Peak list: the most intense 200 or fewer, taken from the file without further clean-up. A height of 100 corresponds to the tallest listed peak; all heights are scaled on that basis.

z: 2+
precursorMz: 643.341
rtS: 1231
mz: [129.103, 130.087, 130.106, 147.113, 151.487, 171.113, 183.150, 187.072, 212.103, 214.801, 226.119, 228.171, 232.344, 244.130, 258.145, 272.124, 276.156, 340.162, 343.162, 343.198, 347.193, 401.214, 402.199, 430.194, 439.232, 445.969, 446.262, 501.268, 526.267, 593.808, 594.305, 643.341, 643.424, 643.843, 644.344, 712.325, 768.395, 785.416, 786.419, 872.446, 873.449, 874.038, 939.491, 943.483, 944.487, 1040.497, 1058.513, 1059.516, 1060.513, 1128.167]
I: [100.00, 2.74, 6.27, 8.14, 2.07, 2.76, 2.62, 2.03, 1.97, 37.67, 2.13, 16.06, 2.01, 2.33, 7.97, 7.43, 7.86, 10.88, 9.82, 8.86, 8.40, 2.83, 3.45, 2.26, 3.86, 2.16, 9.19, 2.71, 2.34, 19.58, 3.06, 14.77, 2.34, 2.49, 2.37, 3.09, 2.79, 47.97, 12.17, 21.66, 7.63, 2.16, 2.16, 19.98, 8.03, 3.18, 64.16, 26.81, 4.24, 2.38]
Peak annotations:
147.113	y1
276.156	y2
347.193	y3
446.262	y4
785.416	y7
872.446	y8
943.483	y9
1058.513	y10
593.808	y11 2+
228.171	b2
343.198	b3
501.268	b5
939.491	b9
129.103	y1-H2O
130.087	y1-NH3
258.145	y2-H2O
768.395	y7-NH3
1040.497	y10-H2O
643.341	prec 2+
171.113	internal-VA
187.072	internal-DA
212.103	internal-PN
244.130	internal-KD
340.162	internal-PNQ
402.199	internal-KDAS
439.232	internal-PNQV
130.106	y1-H2O isotope
594.305	y11 2+ isotope
643.843	prec 2+ isotope
644.344	prec 2+ 2nd isotope
786.419	y7 isotope
873.449	y8 isotope
944.487	y9 isotope
1059.516	y10 isotope
1060.513	y10 2nd isotope
Proposed sequence: VKDASPNQVAEK
Certainty: 99%
Elemental formula: C54H92N16O20; Matched intensity: 85%; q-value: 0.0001; Source protein: ER membrane protein complex subunit 8 (EMC8, O43402); Order not shown by the fragments: P6-Q8

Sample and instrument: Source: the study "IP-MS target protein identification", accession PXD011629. The sample: material: SDS-PAGE gel band of immunoprecipitate; treatment: immunoprecipitation with monoclonal antibody; extract: antibody pull-down, in-gel digest. Digestion: trypsin. The peptide ions were fragmented by HCD.